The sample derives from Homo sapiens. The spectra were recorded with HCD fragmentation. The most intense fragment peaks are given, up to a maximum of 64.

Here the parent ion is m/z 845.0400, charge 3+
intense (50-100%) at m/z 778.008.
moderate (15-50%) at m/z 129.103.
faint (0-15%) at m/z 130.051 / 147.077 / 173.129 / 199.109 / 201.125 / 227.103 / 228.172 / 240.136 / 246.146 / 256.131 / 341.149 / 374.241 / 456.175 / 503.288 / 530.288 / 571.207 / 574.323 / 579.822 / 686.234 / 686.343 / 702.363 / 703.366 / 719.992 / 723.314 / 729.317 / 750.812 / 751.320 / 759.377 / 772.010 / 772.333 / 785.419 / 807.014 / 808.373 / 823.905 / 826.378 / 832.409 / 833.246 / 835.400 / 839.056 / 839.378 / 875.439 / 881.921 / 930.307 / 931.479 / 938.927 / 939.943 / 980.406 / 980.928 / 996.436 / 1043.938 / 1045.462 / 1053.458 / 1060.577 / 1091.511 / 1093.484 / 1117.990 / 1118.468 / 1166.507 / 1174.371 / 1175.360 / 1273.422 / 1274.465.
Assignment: LSPENDDDEDEDVKVEEAEKVQ as its M+1 isotope
ID confidence: fairly confident
Matched intensity: 62%; Protein: NBPF family member NBPF3 (NBPF3, Q9H094); Location: 218-239; Observed mass: 2532.098 Da (M+1 peak)
Assignments: 130.051 y1-17 | 147.077 y1 | 173.129 a2 | 201.125 b2 | 246.146 y2 | 341.149 int PEN | 374.241 y3 | 456.175 int PEND | 503.288 y4 | 530.288 y9^2+ | 571.207 int PENDD | 574.323 y5 | 579.822 y10^2+ | 686.234 int PENDDD | 686.343 y6-17 | 703.366 y6 | 759.377 y13^2+ | 778.008 y20^3+ | 807.014 y21^3+ | 823.905 y14^2+ | 832.409 y7 | 931.479 y8 | 938.927 y16^2+ | 996.436 y17^2+ | 1053.458 y18^2+ | 1117.990 y19^2+ | 1166.507 y20^2+